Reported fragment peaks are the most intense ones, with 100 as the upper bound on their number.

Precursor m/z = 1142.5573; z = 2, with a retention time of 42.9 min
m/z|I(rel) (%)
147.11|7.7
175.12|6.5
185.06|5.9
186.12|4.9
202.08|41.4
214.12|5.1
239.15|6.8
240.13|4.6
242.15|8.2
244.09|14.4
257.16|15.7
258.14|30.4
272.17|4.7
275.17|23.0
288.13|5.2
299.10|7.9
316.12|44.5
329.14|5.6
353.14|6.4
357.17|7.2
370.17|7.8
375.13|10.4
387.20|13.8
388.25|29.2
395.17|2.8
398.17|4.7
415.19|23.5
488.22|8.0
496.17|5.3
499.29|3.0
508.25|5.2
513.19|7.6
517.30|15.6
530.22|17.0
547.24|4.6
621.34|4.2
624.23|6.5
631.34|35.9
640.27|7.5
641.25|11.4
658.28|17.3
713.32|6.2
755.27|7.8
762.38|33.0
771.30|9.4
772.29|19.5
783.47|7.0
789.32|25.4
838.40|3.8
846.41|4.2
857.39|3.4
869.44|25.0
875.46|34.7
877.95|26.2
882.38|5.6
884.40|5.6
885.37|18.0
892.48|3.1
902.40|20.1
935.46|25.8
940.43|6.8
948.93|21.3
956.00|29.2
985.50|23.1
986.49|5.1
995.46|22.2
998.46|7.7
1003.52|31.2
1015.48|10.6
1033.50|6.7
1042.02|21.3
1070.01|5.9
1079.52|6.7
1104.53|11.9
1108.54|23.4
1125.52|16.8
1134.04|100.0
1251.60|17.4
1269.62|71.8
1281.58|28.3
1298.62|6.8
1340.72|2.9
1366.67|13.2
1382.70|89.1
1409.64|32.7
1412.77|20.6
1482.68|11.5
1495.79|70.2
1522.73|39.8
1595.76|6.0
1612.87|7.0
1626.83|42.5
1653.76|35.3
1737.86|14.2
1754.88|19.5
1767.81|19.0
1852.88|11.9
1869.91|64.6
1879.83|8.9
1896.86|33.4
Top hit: SNNVDQMLLEHQLMNELQK - high, 99%
Mods: none
Formula: C95H158N28O33S2
Calculated monoisotopic mass: 2283.0988 Da
Measured neutral mass: 2283.100 Da
Ions assigned:
1134.04  precursor-NH3++
1382.70  y11
1269.62  y10
1495.79  y12
1869.91  y15
316.12  b3
1626.83  y13
202.08  b2
1522.73  b13
631.34  y5
1653.76  b14
875.46  y7
1896.86  b16
762.38  y6
1409.64  b12
1003.52  y8
258.14  y2-NH3
388.25  y3
1281.58  b11
877.95  y14++
935.46  y15++
789.32  b7
869.44  y14-NH3++
415.19  b4
275.17  y2
948.93  b16++
1042.02  y17++
902.40  b8
772.29  b7-NH3
1754.88  y14
1767.81  b15
885.37  b8-NH3
1251.60  y10-H2O
658.28  b6
530.22  b5
257.16  y2-H2O
517.30  y4
244.09  int DQ
1737.86  y14-NH3
387.20  a4
1852.88  y15-NH3
641.25  b6-NH3
1015.48  b9
375.13  int DQM
771.30  b7-H2O
1879.83  b16-NH3
242.15  int QL
488.22  int DQML
299.10  b3-NH3
147.11  y1
998.46  b9-NH3
513.19  b5-NH3
640.27  b6-H2O
357.17  int NEL
1033.50  y17-NH3++
185.06  b2-NH3
884.40  b15++
329.14  int NVD
288.13  a3
508.25  int LEHQ
214.12  int NV
986.49  y8-NH3
186.12  int NV-CO
398.17  b4-NH3
499.29  y4-H2O
395.17  int EHQ

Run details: The sample material stems from Arabidopsis thaliana. Proteolytic enzyme: trypsin.